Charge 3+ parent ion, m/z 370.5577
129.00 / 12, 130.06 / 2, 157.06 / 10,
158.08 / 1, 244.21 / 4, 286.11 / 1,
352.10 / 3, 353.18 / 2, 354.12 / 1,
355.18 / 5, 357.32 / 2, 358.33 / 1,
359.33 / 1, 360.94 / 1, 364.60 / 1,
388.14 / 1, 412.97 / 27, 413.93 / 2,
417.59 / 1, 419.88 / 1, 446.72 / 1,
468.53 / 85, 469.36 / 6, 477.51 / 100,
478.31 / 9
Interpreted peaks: 244.21 [y(2)], 357.32 [y(3)], 412.97 [y(7)^2+], 477.51 [y(8)^2+], 157.06 [b(2)], 468.53 [y(8)-18^2+], 129.00 [a(2) or y(1)-18]
Sequence: GVEPEKIIPK (secure)
Theoretical neutral mass: 1108.6492 Da
Mass error: +1.9 ppm
Explained intensity: 85%
Bond coverage: 4 of 9
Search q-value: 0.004
Observed mass: 1108.651 Da
Stretches of unproven order: G1-V2, P4-I7, P9-K10

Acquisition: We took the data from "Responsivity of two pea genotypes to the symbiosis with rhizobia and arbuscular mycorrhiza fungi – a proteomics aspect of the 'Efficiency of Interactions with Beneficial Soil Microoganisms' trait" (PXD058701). The material is from Lathyrus oleraceus. The study compares root proteome responses of a highly symbiotically responsive pea genotype (k-8274) and a low-responsive genotype (k-3358) grown in non-sterile soil. Plants were left uninoculated, given mineral nitrogen, inoculated with rhizobia, or co-inoculated with rhizobia and arbuscular mycorrhizal fungi, and roots were harvested after four weeks. This deposit holds only a subset of runs (control and rhizobia plus AMF). Conditions of this sample: strain: k-8274 (cv. Vendevil, highly responsive); material: root; treatment: Rhizobium leguminosarum bv. viciae RCAM 1026 + arbuscular mycorrhizal fungi; time: 4 weeks growth; medium: non-sterile soil. The peptides result from digestion with trypsin. Tandem mass spectra were obtained on LTQ Orbitrap by means of CID fragmentation. Low-resolution MS/MS; allow 0.5 m/z on fragment masses.